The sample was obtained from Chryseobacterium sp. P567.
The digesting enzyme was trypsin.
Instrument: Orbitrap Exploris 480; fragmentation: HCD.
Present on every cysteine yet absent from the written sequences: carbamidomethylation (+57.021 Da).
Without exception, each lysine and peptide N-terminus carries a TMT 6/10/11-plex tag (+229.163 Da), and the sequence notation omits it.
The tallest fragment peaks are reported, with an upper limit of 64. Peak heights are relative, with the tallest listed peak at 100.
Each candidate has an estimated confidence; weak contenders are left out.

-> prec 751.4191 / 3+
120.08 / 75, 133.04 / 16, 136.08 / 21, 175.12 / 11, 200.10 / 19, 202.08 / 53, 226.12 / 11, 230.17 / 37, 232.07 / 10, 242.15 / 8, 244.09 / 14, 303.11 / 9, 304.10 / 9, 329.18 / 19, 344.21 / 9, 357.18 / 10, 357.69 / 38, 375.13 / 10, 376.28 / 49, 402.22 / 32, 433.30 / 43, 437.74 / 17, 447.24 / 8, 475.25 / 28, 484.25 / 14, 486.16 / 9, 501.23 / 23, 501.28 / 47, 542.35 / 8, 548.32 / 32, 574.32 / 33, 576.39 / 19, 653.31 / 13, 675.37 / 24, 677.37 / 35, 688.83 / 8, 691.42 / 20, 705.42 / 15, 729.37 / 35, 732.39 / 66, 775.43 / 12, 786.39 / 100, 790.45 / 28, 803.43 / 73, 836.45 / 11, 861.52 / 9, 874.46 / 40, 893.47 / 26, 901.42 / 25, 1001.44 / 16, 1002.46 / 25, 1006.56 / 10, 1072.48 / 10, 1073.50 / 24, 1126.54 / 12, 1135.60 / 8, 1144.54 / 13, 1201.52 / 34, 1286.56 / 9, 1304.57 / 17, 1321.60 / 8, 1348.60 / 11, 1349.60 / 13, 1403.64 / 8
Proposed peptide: ALQYMGLEAGQAVN(deam)SIK (0.90)
Mods: deamidation on N14; Matched intensity: 16%; Bond coverage: 10 of 16; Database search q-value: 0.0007; Observed mass: 2251.235 Da; Stretches of unproven order: A1-Q3, A9-Q11, A12-V13, S15-I16
Interpreted peaks:
120.08 / 75 none, 133.04 / 16 none, 136.08 / 21 Imm-Y, 175.12 / 11 none, 200.10 / 19 none, 202.08 / 53 none, 226.12 / 11 none, 230.17 / 37 whole tag, 232.07 / 10 none, 242.15 / 8 none, 244.09 / 14 none, 303.11 / 9 none, 304.10 / 9 none, 329.18 / 19 none, 344.21 / 9 none, 357.18 / 10 none, 357.69 / 38 none, 375.13 / 10 none, 376.28 / 49 y1, 402.22 / 32 none, 433.30 / 43 none, 437.74 / 17 none, 447.24 / 8 none, 475.25 / 28 none, 484.25 / 14 none, 486.16 / 9 none, 501.23 / 23 none, 501.28 / 47 none, 542.35 / 8 b3, 548.32 / 32 none, 574.32 / 33 none, 576.39 / 19 y3, 653.31 / 13 none, 675.37 / 24 none, 677.37 / 35 none, 688.83 / 8 none, 691.42 / 20 y4, 705.42 / 15 b4, 729.37 / 35 none, 732.39 / 66 none, 775.43 / 12 none, 786.39 / 100 none, 790.45 / 28 none, 803.43 / 73 none, 836.45 / 11 b5, 861.52 / 9 y6, 874.46 / 40 none, 893.47 / 26 b6, 901.42 / 25 none, 1001.44 / 16 none, 1002.46 / 25 none, 1006.56 / 10 b7, 1072.48 / 10 none, 1073.50 / 24 none, 1126.54 / 12 none, 1135.60 / 8 b8, 1144.54 / 13 none, 1201.52 / 34 none, 1286.56 / 9 none, 1304.57 / 17 none, 1321.60 / 8 none, 1348.60 / 11 none, 1349.60 / 13 none, 1403.64 / 8 none